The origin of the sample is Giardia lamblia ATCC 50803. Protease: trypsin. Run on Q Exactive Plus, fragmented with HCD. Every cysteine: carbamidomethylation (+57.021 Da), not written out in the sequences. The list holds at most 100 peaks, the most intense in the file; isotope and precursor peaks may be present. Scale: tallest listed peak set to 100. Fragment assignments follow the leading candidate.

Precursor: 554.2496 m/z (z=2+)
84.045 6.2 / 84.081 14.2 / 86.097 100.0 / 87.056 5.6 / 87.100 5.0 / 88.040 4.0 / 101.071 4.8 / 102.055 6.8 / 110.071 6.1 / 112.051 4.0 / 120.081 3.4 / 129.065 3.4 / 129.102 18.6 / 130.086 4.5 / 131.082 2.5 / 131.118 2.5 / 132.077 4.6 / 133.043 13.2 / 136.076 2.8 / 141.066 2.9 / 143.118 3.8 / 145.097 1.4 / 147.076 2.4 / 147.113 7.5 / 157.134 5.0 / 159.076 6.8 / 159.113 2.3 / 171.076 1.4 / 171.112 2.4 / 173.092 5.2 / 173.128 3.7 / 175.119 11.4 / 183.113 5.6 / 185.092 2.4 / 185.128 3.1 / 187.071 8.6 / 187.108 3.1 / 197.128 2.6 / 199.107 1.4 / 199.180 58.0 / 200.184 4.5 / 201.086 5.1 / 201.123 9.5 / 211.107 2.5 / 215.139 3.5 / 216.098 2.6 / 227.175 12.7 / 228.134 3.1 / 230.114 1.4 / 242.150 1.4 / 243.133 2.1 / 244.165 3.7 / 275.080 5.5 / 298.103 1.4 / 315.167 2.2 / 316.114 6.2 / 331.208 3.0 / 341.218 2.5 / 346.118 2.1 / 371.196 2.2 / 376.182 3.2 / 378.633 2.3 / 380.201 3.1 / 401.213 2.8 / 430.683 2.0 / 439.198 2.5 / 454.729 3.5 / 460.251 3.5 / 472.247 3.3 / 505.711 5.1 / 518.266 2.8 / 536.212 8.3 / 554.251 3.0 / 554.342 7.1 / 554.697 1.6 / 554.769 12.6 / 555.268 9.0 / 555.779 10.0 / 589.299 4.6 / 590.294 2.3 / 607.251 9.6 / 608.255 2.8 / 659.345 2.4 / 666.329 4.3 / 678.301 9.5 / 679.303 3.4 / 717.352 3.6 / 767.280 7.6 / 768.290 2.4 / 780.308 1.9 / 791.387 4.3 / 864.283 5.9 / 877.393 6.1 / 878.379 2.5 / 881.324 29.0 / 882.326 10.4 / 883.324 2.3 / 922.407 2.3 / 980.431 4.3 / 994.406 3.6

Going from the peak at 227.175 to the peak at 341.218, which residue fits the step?
Peak-to-peak difference 114.043; matches asparagine (N), residue mass 114.043.

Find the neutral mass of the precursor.
1106.485 Da, which is the difference m/z − 1.00728 multiplied by 2.

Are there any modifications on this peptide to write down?
Nope.

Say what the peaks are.
147.113 y1 +K; 376.182 y3 +ND; 536.212 y4 +C; 607.251 y5 +A; 767.280 y6 +C; 881.324 y7 +N; 994.406 y8 +I; 227.175 b2 +LI; 341.218 b3 +N; 129.102 y1-H2O; 130.086 y1-NH3; 199.180 a2; 554.251 prec++; 228.134 internal IN; 275.080 internal NC; 346.118 internal NCA; 84.081 K-NH3 immonium; 86.097 L/I immonium; 87.056 N immonium; 88.040 D immonium; 133.043 C(cam) immonium; 87.100 L/I immonium isotope; 200.184 a2 isotope; 608.255 y5 isotope; 768.290 y6 isotope; 882.326 y7 isotope; 883.324 y7 2nd isotope

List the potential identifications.
1. LINCACNDK (firm, 99%)

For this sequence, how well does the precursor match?
The deviation from the calculated m/z of 554.2497 is -0.2 ppm.

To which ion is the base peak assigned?
m/z 86.097 represents L/I immonium, namely the immonium ion of leucine or isoleucine.

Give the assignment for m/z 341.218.
m/z 341.218 is due to b3, that is, the first 3 residues (LIN), charge 1+.

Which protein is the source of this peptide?
Giardin subunit alpha-1 (P17063, Giardia intestinalis), residues 234 to 242 (other genes whose proteins hold it: 23).